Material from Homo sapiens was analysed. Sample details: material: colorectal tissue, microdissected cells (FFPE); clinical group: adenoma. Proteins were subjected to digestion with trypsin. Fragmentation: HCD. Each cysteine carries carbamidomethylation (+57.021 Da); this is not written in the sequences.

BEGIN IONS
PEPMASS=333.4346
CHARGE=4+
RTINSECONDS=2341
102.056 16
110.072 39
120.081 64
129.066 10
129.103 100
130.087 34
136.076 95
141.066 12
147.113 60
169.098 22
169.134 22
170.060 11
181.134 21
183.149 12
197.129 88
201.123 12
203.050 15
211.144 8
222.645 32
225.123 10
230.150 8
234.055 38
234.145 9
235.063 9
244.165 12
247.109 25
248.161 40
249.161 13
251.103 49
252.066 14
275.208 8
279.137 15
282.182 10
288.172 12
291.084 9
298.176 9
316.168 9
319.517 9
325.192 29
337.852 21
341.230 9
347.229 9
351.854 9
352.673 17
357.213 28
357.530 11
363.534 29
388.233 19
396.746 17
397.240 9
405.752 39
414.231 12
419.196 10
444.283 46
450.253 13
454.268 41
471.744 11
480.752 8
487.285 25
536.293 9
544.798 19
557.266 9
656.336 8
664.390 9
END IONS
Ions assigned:
y1 +K: 147.113
y2 +K: 275.208
y5^2+ +RIH: 341.230
y6^2+ +E: 405.752
y7^2+ +Y: 487.285
y7^3+: 325.192
y8^2+ +D: 544.798
y8^3+: 363.534
y1-H2O: 129.103
y1-NH3: 130.087
y6-H2O^2+: 396.746
y6-NH3^2+: 397.240
b2-H2O: 225.123
a1: 102.056
int. ERIH: 536.293
imm H: 110.072
imm Y: 136.076
Likeliest peptide: ELDYERIHKK
Probability: 99%
Alternatives: nothing close
Mods: none; Chemical formula: C59H95N17O18; Theoretical neutral mass: 1329.7041 Da; Bond coverage: 6 of 9; Protein match: UDP-glucose 6-dehydrogenase (UGDH, O60701); Organism: Homo sapiens; Observed mass: 1329.709 Da; Residues whose order the peaks leave open: E1-L2, R6-H8